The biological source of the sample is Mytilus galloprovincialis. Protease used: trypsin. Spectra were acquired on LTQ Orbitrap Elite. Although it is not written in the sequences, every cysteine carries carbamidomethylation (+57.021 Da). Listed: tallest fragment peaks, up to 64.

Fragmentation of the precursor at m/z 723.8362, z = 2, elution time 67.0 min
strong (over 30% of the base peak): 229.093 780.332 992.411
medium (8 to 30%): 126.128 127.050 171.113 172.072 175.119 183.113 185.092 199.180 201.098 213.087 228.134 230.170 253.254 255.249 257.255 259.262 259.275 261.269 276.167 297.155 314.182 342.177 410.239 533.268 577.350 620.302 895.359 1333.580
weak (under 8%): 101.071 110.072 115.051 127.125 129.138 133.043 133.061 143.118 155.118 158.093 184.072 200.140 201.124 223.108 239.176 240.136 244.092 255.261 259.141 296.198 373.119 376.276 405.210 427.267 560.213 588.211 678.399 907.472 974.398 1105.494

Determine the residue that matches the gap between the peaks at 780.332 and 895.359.
They sit 115.027 apart, and that matches aspartate (D) (residue mass 115.027).

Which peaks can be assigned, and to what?
175.119 y1+ +R | 276.167 y2+ +T | 405.210 y3+ +E | 533.268 y5+ +GA | 620.302 y6+ +S | 780.332 y7+ +C | 895.359 y8+ +D | 992.411 y9+ +P | 1105.494 y10+ +L | 1333.580 y13+ +GGN | 171.113 b2+ +IG | 228.134 b3+ +G | 342.177 b4+ +N | 158.093 y1-NH3+ | 259.141 y2-NH3+ | 974.398 y9-H2O+ | 143.118 a2+ | 200.140 a3+ | 314.182 a4+ | 115.051 int GG | 172.072 int GN | 185.092 int PD-CO | 213.087 int PD | 229.093 int GGN | 373.119 int PDC | 588.211 int PDCSGA | 133.043 imm(C(cam))

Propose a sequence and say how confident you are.
#1 IGGNLPDCSGAETR (confident, 99%)

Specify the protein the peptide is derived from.
Reelin (MGAL_10B036590, A0A8B6HAQ7), residues 933 to 946; number of other genes with the same peptide: 1.

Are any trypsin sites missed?
No.